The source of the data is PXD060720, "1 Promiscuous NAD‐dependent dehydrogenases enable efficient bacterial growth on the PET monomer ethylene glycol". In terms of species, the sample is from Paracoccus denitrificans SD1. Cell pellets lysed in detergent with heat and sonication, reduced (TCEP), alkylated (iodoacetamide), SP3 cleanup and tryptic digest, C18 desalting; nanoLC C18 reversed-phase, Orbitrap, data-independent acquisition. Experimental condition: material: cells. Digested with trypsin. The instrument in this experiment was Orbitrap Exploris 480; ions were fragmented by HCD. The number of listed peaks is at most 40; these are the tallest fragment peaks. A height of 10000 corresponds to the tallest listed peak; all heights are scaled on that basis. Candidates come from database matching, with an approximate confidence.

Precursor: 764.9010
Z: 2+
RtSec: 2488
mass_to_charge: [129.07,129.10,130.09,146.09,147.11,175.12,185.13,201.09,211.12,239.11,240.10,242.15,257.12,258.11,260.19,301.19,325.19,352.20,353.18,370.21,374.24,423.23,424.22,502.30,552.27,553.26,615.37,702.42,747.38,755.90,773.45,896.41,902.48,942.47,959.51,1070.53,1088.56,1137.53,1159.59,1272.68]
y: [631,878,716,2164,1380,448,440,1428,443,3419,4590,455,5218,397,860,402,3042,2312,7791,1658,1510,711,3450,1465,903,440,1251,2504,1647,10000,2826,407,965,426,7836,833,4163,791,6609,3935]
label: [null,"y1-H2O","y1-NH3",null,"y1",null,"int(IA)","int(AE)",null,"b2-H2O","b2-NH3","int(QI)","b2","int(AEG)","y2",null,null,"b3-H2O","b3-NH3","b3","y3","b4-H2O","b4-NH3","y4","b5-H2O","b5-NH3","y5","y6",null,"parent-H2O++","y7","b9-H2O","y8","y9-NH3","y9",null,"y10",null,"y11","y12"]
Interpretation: QQIAEGEASLQNLK
Estimated confidence: 0.99
Runners-up: none in contention
Modifications: none
Chemical formula: C64H109N19O24
Error: -1.2 ppm
Explained intensity: 89%
Backbone bonds with an ion: 12 of 13
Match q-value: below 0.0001
Source protein: Transcriptional regulator, MerR family (Pden_2867, A1B607)
Residues: 153-166
Measured neutral mass: 1527.787 Da
Order not fixed by the main ion series: none